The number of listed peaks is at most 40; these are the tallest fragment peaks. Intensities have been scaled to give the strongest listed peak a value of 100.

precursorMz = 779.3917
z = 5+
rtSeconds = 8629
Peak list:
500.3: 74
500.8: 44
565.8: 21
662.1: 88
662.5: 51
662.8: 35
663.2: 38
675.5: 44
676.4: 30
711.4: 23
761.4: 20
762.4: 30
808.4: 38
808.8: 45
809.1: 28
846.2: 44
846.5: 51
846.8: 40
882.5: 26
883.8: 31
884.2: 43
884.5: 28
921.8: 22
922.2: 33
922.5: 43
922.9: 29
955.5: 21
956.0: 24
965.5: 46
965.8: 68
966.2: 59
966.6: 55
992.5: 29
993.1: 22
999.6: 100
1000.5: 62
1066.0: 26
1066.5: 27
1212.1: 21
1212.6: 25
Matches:
#1 [iTRAQ8plex]-ADNNFN[Deamidated]K[iTRAQ8plex]EQQNAFYEILNMPNLNEEQR (prob. 10%)
#2 [iTRAQ8plex]-ADNNFNK[iTRAQ8plex]EQQN[Deamidated]AFYEILNMPNLNEEQR (prob. 10%)
#3 [iTRAQ8plex]-ADN[Deamidated]NFNK[iTRAQ8plex]EQQNAFYEILNMPNLNEEQR (prob. 10%)
#4 [iTRAQ8plex]-ADNN[Deamidated]FNK[iTRAQ8plex]EQQNAFYEILNMPNLNEEQR (prob. 10%)
Localization is not certain.
Measured neutral mass: 3891.922 Da
Ion assignments for the leading candidate:
500.3	y8^2
565.8	y9^2
675.5	y5
884.5	y7-H2O
955.5	y15^2
992.5	b12^2
999.6	y8
1000.5	y8+i
1066.0	b13^2
1212.1	b15^2

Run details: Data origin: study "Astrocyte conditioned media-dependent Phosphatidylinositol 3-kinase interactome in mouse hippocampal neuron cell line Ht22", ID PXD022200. Biological source: Mus musculus. The study asks which proteins bind neuronal PI3K in response to astrocyte-secreted signals. Sample conditions: strain: Ht22; material: cells; extract: PI3K p85 immunoprecipitate; mixed channels: astrocyte conditioned media x3, cell-free media x3, blocking-peptide negative control. Protein cleavage by trypsin. The peptide ions were fragmented by CID; the mass spectrometer was Orbitrap Fusion. Fragments were measured at unit resolution, so match them within 0.5 m/z.